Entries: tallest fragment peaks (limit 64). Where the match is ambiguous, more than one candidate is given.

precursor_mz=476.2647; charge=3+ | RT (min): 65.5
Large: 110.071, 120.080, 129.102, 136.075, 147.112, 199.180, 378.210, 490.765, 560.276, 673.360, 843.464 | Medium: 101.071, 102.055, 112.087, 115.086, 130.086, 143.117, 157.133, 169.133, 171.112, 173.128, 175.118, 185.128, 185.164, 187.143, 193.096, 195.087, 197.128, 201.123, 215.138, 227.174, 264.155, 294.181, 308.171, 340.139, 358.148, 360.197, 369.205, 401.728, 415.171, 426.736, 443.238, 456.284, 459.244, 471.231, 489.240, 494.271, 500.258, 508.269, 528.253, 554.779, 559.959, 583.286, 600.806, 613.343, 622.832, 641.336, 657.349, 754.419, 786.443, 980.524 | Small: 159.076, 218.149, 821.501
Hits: {"IIGYHGILAENAR": 0.99}
Formula: C64H103N19O18 | Monoisotopic mass: 1425.7728 Da | Explained intensity: 62% | Cleavages seen: 10 of 12 | Precursor neutral mass: 1425.772 Da | Residues the ladder does not order: G3-Y4, N11-A12
Explained peaks:
  102.055 imm E
  110.071 imm H
  112.087 imm R-NH3
  136.075 imm Y
  143.117 IG-CO internal
  157.133 LA-CO internal
  171.112 IG internal
  175.118 y1
  185.128 LA internal
  195.087 HG internal
  199.180 a2
  227.174 b2
  308.171 HGI internal
  358.148 GYH internal
  360.197 y3
  415.171 GYHG internal
  471.231 y4-H2O
  489.240 y4
  490.765 y9^2
  560.276 y5
  600.806 y11^2
  613.343 a6
  641.336 b6
  657.349 y12^2
  673.360 y6
  754.419 b7
  786.443 y7
  843.464 y8
  980.524 y9

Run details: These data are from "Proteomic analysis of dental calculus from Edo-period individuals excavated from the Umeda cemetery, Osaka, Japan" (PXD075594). The sample: organism: Homo sapiens; material: dental calculus (archaeological). The proteins were cleaved with trypsin. The fragmentation method was HCD, and the measurements were made on Q Exactive Plus.